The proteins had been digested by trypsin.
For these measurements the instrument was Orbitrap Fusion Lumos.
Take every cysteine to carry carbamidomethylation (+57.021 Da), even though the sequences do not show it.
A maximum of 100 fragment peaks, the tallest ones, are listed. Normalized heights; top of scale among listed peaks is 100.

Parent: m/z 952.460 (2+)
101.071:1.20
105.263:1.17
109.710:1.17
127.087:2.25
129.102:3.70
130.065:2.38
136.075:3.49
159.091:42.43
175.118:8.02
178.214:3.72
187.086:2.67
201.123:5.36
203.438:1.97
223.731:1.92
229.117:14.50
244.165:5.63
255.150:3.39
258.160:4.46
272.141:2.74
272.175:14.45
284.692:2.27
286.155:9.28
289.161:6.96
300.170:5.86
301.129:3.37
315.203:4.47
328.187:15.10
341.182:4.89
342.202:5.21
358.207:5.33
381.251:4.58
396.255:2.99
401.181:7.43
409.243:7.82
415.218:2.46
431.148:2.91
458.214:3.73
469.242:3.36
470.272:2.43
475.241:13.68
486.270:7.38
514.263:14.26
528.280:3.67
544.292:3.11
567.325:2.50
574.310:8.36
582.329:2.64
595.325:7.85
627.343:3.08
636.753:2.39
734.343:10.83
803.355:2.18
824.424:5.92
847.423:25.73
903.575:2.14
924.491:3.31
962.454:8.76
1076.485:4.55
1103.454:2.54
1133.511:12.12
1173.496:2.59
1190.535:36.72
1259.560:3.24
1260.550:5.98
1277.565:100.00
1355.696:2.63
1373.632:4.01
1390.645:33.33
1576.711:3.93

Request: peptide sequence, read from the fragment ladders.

Precursor at m/z 952.460 and 2+, hence neutral mass 1902.905 Da.

y ladder, read from the C-terminal end, beginning with water plus a proton (19.018):
y1 175.118: +156.100 = R
y2 289.161: +114.043 = N
y3 475.241: +186.080 = W
y4 574.310: +99.069 = V
y5 734.343: +160.033 = C(+57.02)
y6 847.423: +113.080 = L/I
y7 962.454: +115.031 = D
y8 1076.485: +114.031 = N
y9 1133.511: +57.026 = G
y10 1190.535: +57.024 = G
y11 1277.565: +87.030 = S
y12 1390.645: +113.080 = L/I
y13 1576.711: +186.066 = W
The gap from the last y ion to the whole peptide (MH+) is 327.20, which corresponds to residues not identified by this step

With a proton (1.007) as the starting point, the b ladder from the N-terminus reads:
b2 229.117: +228.110 = a mass that would fit D + L/I, or E + V, or M + P
b3 328.187: +99.070 = V
b4 514.263: +186.076 = W
b5 627.343: +113.080 = L/I

Combined: (228.110 Da)VWLSGGNDLCVWNR. These steps give only the mass of each gap. L is written for L/I.

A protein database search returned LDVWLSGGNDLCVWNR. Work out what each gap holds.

- LD: calculated 228.111, observed 228.110
The whole peptide comes to 1902.905 Da, against 1902.905 measured.

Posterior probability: 0.99
Annotation: 1277.57 = y11, 159.09 = immonium W, 1190.54 = y10, 1390.65 = y12, 847.42 = y6, 328.19 = b3, 229.12 = b2, 272.18 = internal WL-CO, 514.26 = b4, 475.24 = y3, 1133.51 = y9, 734.34 = y5, 286.16 = internal VW, 962.45 = y7, 574.31 = y4, 175.12 = y1, 401.18 = internal DVW, 486.27 = a4, 289.16 = y2, 1260.55 = y11-NH3, 300.17 = internal WL, 201.12 = a2, 1076.49 = y8, 258.16 = internal VW-CO, 1373.63 = y12-NH3, 1576.71 = y13, 458.21 = y3-NH3, 301.13 = internal WN, 1259.56 = y11-H2O, 627.34 = b5, 1173.50 = y10-NH3